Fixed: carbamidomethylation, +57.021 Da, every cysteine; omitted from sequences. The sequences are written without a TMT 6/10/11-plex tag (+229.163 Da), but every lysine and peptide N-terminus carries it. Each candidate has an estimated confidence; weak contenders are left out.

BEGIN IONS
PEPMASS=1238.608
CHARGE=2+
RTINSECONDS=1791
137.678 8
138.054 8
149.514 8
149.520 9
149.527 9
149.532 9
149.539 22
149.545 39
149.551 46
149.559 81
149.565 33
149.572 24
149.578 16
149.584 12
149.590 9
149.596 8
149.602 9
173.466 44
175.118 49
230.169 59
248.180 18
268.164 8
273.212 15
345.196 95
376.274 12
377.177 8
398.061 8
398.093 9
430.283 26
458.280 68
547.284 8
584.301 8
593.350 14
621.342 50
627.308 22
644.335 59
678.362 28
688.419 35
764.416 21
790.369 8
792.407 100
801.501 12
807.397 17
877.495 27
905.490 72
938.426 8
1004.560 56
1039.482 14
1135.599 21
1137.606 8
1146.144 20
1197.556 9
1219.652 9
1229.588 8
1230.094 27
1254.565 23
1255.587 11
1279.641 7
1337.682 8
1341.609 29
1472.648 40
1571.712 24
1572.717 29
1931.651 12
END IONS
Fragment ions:
mz,ion
175.12,y(1)
377.18,y(3)
547.28,y(5)
644.34,y(6)
807.40,y(7)
1039.48,y(9)
1197.56,y(11)
1254.57,y(12)
1341.61,y(13)
1472.65,y(14)
1571.71,y(15)
345.20,b(1)
458.28,b(2)
621.34,b(3)
678.36,b(4)
792.41,b(5)
905.49,b(6)
1004.56,b(7)
1135.60,b(8)
1279.64,b(10)
627.31,y(6)-NH3
790.37,y(7)-NH3
430.28,a(2)
593.35,a(3)
764.42,a(5)
877.50,a(6)
1229.59,parent-H2O^2
1230.09,parent-NH3^2
268.16,int. PGL
230.17,cleaved tag
1572.72,y(15) 13C
Call: DLYGNIVMSGGTTMYPGLSDR - 99%
Mods: only the fixed ones
Share of listed intensity explained: 64%
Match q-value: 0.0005
Measured neutral mass: 2475.201 Da
Residues the ladder does not order: G11-T12, T13-M14, G17-L18, S19-D20

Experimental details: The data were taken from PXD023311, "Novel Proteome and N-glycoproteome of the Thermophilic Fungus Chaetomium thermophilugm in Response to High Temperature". The sample was taken from Thermochaetoides thermophila. Sample details: strain: CGMCC 3.17990; material: mycelium; medium: CCM medium; time: 3 days growth; temperature: 30, 50 and 55 °C mixed in one TMT set; fraction: 11. Proteins were proteolysed with trypsin. Instrument: Q Exactive Plus, HCD.